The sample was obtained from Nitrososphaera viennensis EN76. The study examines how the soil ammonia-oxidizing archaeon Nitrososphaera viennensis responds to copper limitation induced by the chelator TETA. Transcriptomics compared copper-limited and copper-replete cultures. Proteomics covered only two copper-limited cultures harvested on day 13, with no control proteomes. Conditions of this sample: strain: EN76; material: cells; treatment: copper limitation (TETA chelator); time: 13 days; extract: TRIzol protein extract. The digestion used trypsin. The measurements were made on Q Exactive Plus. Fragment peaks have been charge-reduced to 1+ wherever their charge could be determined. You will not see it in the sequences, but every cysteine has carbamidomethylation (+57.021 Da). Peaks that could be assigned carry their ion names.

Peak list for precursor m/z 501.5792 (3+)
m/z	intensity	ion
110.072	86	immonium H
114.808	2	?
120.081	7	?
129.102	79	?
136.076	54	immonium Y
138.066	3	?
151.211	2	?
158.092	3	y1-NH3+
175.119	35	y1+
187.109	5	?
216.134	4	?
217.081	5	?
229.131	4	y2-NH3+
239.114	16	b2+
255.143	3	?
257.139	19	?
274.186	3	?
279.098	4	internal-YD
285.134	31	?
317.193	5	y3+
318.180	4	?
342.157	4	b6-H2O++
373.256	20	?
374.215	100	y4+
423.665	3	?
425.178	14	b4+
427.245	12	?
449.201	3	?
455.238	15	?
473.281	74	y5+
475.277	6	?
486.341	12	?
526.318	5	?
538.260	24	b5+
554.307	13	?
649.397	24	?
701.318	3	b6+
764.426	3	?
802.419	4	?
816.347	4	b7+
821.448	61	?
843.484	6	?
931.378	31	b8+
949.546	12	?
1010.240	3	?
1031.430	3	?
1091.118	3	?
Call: THADIYDDVVGAAR
Confidence: 99%
Molecular formula: C64H99N19O23
Calculated monoisotopic mass: 1501.7161 Da
Error: -0.2 ppm
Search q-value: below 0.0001
Protein match: NIF superfamily domain-containing protein (NVIE_013550, A0A060HJ93)
Protein's organism: Nitrososphaera viennensis
Order taken from the database: T1-H2, A3-D4